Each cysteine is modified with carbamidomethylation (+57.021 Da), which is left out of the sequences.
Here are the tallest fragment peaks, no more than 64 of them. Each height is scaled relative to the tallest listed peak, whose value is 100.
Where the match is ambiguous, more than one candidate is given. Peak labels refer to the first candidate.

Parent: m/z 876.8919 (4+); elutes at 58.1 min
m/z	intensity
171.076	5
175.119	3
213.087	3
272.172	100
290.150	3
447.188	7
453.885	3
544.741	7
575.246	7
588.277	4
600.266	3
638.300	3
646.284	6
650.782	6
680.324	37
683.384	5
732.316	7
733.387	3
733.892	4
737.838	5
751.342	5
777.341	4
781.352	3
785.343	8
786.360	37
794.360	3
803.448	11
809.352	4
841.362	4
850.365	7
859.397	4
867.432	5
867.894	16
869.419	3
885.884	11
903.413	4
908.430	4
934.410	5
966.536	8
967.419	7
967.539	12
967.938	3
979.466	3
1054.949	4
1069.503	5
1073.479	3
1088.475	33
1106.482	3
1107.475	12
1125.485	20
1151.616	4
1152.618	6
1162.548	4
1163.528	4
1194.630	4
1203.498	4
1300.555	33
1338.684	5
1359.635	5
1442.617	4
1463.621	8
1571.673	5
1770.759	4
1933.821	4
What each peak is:
175.119  y1+
272.172  y2+
638.300  y6+
908.430  y9+
979.466  y10+
1359.635  y14+
680.324  y14++
453.885  y14+++
737.838  y15++
786.360  y16++
867.894  y17++
903.413  y18++
588.277  b5+
751.342  b6+
967.419  b8+
1125.485  b10+
1442.617  b13+
1571.673  b14+
850.365  b15++
1770.759  b16+
885.884  b16++
1933.821  b17+
1107.475  b10-H2O+
841.362  b15-H2O++
171.076  internal P[Oxidation]G
213.087  internal PD
447.188  internal P[Oxidation]GFE
575.246  internal P[Oxidation]GFEQ
646.284  internal P[Oxidation]GFEQA
Candidate peptides:
1) YSHSLYSEGTP[Oxidation]GFEQAYPDPGPEAAQAHGGDPR 0.70
Precursor neutral mass: 3503.538 Da

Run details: Sample organism: Homo sapiens. Cleaved with trypsin. Spectra were recorded on Orbitrap Fusion Lumos using HCD fragmentation.